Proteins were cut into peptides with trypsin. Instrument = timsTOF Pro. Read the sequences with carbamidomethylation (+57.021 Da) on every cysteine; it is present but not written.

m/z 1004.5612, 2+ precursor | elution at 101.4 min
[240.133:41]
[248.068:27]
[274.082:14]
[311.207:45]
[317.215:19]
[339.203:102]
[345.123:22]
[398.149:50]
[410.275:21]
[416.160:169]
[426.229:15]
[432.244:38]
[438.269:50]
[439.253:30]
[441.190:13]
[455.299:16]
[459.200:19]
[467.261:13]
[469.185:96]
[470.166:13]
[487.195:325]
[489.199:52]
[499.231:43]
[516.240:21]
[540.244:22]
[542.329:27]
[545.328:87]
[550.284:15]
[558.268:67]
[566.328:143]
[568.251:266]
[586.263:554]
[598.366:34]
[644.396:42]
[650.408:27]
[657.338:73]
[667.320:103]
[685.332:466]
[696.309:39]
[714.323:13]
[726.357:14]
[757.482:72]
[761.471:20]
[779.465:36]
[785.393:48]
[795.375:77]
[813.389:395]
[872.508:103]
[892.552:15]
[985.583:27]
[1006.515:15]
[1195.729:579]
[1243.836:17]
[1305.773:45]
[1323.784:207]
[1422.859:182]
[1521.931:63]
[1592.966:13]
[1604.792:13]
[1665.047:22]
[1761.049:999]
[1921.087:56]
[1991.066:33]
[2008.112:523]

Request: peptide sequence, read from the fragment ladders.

Precursor m/z 1004.5612, charge 2+, neutral mass 2007.108 Da.

y ladder (C-terminus first), start = water + proton (19.018):
y 317.215: +298.197 = a gap, left open
y 432.244: +115.029 = D
y 545.328: +113.084 = L/I
y 644.396: +99.068 = V
y 757.482: +113.086 = L/I
y 872.508: +115.026 = D
y 985.583: +113.075 = L/I
y 1195.729: +210.146 = tentatively L/I + P, order unknown
y 1323.784: +128.055 = Q
y 1422.859: +99.075 = V
y 1521.931: +99.072 = V
y 1592.966: +71.035 = A
y 1761.049: +168.083 = tentatively A + P, order unknown
y 1921.087: +160.038 = C(+57.02)
Delta (MH+ - last y): 87.03 = S

b series, N-terminal residue first, counted from a proton (1.007):
b2 248.068: +247.061 = tentatively C(+57.02) + S, order unknown
b3 345.123: +97.055 = P
b4 416.160: +71.037 = A
b5 487.195: +71.035 = A
b6 586.263: +99.068 = V
b7 685.332: +99.069 = V
b8 813.389: +128.057 = Q

Combined: SCPAAVVQ{210.146}LDLVLD{298.197}. These steps give only the mass of each gap. Each L may be isoleucine.

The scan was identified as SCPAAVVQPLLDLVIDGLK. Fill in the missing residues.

210.146: PL, 210.137 by calculation
298.197: GLK, 298.200 by calculation
Its calculated mass is 2007.107 Da, and the precursor gives 2007.108.

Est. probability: 99%
Identified fragments: y17 = 1761.049; y11 = 1195.729; b6 = 586.263; prec = 2008.112; b7 = 685.332; b8 = 813.389; b5 = 487.195; b6-18 = 568.251; y12 = 1323.784; y13 = 1422.859; b4 = 416.160; int PAAVVQ = 566.328; b7-18 = 667.320; y8 = 872.508; int QPL = 339.203; b5-18 = 469.185; y5 = 545.328; b8-18 = 795.375; a7 = 657.338; y7 = 757.482; a6 = 558.268; y14 = 1521.931; y18 = 1921.087; b4-18 = 398.149; int VQPL = 438.269; a8 = 785.393; y12-18 = 1305.773; y6 = 644.396; int PAA = 240.133; y4 = 432.244; y11^2+ = 598.366; int PLLD = 439.253; b2 = 248.068; y9 = 985.583; b3 = 345.123; y14^2+ = 761.471; a5 = 459.200; y3 = 317.215; y15 = 1592.966